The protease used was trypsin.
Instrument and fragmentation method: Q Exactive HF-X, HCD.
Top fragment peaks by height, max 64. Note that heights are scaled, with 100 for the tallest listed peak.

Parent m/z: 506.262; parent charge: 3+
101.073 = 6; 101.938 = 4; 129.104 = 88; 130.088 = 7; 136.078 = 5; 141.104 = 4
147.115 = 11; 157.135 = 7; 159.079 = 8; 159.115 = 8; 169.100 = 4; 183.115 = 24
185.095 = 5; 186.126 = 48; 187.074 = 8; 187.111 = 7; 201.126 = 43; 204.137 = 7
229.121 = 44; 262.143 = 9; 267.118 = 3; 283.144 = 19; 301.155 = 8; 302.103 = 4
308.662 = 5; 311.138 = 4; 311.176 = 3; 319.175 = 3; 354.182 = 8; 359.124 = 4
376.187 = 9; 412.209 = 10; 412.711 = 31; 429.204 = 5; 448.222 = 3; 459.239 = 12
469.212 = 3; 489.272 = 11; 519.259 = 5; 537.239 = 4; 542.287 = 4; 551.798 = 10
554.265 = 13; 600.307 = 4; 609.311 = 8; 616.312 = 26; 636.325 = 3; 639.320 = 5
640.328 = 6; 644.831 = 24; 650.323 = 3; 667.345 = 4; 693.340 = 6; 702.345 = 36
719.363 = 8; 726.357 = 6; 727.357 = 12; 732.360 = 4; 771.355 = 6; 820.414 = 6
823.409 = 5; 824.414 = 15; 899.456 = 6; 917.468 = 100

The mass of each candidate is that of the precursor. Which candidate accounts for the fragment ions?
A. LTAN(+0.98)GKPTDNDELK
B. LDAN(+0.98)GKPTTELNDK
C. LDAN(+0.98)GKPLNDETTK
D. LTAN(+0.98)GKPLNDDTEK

LDAN(+0.98)GKPTTELNDK, choice B.

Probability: 0.99
Peaks accounted for: 129.104: y1-H2O; 130.088: y1-NH3; 147.115: y1; 159.079: int DA-CO; 186.126: int GK; 187.074: int DA; 201.126: a2; 229.121: b2; 262.143: y2; 301.155: int N(+0.98)GK; 302.103: int DAN(+0.98); 359.124: int DAN(+0.98)G; 376.187: y3; 429.204: int PTTE; 459.239: y8++; 489.272: y4; 542.287: int PTTEL; 551.798: y10++; 600.307: b6; 609.311: y11++; 644.831: y12++; 693.340: y13-H2O++; 702.345: y13++; 719.363: y6; 820.414: y7; 899.456: b9; 917.468: y8